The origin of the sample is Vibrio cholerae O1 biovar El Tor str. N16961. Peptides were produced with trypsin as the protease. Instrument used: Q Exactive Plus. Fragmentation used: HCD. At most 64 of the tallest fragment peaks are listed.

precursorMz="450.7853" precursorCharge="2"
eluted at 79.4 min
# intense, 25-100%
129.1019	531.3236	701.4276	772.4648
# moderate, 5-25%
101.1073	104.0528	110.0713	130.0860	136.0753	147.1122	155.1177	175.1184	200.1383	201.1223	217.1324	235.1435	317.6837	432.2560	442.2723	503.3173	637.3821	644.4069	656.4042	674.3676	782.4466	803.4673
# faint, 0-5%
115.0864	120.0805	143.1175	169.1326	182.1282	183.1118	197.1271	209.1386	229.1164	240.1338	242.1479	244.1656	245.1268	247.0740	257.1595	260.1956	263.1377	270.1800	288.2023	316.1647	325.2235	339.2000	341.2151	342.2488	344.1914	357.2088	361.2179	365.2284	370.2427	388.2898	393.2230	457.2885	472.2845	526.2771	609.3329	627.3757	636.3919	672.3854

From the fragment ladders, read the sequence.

The precursor m/z of 450.7853 at charge 2+ translates to a neutral mass of 899.556 Da.

Here is the y series, read from the C-terminus and starting from water plus a proton (19.018):
y1 175.1184: +156.1006 = R
y3 361.2179: +186.0995 = a gap that could be S + V
y4 432.2560: +71.0381 = A
y5 531.3236: +99.0676 = V
y6 644.4069: +113.0833 = L/I
y7 701.4276: +57.0207 = G
y8 772.4648: +71.0372 = A
Between the last y ion and the whole peptide (MH+): 128.10 = K

b series from the N-terminal end, starting value H+ (1.007):
b2 200.1383: +199.1310 = a gap that could be A + K
b3 257.1595: +57.0212 = G
b4 370.2427: +113.0832 = L/I
b 627.3757: +257.1330 = a gap that could be A + W, or E + K, or R + T
The gap from the last b ion to the whole peptide (MH+, less water) is 255.18, which corresponds to a gap that could be R + V

From b 627.3757, y 361.2179 and the neutral mass: 87.02 = S
From b 627.3757, y 175.1184 and the neutral mass: 99.08 = V

The peptide in the match is KAGLVASVR, at 899.555 Da by calculation. The masses do not tell L from I, so that choice is not read from the ladders.

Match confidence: 99%
Fragment ions: y1+ (175.1184) | y3+ (361.2179) | y4+ (432.2560) | y5+ (531.3236) | y6+ (644.4069) | y7+ (701.4276) | y8+ (772.4648) | b2+ (200.1383) | b3+ (257.1595) | b4+ (370.2427) | b7+ (627.3757) | y3-NH3+ (344.1914) | b2-H2O+ (182.1282) | b2-NH3+ (183.1118) | b3-NH3+ (240.1338) | a1+ (101.1073) | a4+ (342.2488) | p-NH3++ (442.2723) | internal-AGL (242.1479) | internal-GLV (270.1800) | internal-AGLV (341.2151) | internal-VASV (357.2088)